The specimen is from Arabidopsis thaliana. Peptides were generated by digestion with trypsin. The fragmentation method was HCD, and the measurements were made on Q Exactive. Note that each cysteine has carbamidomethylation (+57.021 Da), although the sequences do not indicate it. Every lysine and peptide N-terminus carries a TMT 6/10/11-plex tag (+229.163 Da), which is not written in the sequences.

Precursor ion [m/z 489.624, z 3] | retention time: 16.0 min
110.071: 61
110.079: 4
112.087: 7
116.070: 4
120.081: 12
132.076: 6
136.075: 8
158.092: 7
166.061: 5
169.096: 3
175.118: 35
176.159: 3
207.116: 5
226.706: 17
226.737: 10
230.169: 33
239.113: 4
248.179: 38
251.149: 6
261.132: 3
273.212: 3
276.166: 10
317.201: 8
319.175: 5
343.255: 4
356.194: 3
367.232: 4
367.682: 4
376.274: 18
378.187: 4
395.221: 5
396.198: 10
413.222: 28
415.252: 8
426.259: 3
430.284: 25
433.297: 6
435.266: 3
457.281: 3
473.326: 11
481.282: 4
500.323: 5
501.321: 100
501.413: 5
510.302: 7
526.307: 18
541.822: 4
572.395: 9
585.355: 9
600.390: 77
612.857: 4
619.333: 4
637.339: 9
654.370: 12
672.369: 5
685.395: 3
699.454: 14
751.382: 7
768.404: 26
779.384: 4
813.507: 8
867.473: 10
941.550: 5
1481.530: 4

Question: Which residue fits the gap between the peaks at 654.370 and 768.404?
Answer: The interval measures 114.034 and matches asparagine (N), residue mass 114.043.

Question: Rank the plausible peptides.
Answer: SLAVVNQIHTR
Posterior probability: 99%
Other contenders: none close

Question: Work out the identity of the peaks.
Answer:
175.118,y1
276.166,y2
413.222,y3
207.116,y3²⁺
526.307,y4
654.370,y5
768.404,y6
867.473,y7
317.201,b1
430.284,b2
501.321,b3
600.390,b4
699.454,b5
813.507,b6
941.550,b7
158.092,y1-NH3
395.221,y3-H2O
396.198,y3-NH3
637.339,y5-NH3
319.175,y5-NH3²⁺
751.382,y6-NH3
473.326,a3
572.395,a4
239.113,int. HT
251.149,int. IH
356.194,int. NQI
110.071,immonium H
112.087,immonium R-NH3
230.169,tag ion

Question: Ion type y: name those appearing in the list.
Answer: y1, y2, y3, y4, y5, y6 and y7.